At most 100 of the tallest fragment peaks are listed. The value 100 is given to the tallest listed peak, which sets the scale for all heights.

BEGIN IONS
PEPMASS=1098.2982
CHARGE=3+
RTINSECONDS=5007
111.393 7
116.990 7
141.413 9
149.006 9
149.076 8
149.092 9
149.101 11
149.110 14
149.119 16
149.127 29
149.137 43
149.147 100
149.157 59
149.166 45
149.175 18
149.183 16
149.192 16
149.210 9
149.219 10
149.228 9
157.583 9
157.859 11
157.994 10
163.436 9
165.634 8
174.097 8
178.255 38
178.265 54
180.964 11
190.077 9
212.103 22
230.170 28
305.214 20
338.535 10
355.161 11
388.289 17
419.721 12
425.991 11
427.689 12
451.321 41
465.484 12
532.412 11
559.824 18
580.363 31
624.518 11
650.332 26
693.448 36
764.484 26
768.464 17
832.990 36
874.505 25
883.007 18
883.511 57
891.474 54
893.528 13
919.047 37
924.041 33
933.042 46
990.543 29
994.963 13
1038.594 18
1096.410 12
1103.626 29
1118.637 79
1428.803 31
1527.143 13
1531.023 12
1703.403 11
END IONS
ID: [TMTpro]-SEEIQVIK[TMTpro]ETVPNVPQEALEK[TMTpro]
Estimated confidence: near certain, 99%
Other contenders: nothing close
Elemental formula: C128[13C]21H249N29[15N]6O46; Error: -0.6 ppm; Bond coverage: 15 of 20; Protein: von Willebrand factor A domain-containing protein 8 (Vwa8, Q8CC88); Taxon: Mus musculus; Stretches of unproven order: S1-E3, I4-Q5, P12-N13, P15-Q16
Interpreted peaks:
1118.637: y7+
883.511: b10++
891.474: b5+
933.042: b11++
451.321: y1+
693.448: y3+
832.990: b9++
924.041: b11-H2O++
1428.803: y10+
580.363: y2+
990.543: b6+
1103.626: b7+
764.484: y4+
650.332: b3+
874.505: b10-H2O++
212.103: int(PN)
305.214: cleaved tag
559.824: y7++
1038.594: b13++
768.464: b8++
893.528: y5+
355.161: int(PQE)

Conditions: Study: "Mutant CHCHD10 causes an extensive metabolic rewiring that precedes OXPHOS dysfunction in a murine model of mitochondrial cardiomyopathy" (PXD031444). The analysed material came from Mus musculus. Sample details: material: heart. The peptides come from proteins digested with trypsin. The mass spectrometer used was Orbitrap Fusion Lumos, with HCD as the fragmentation method.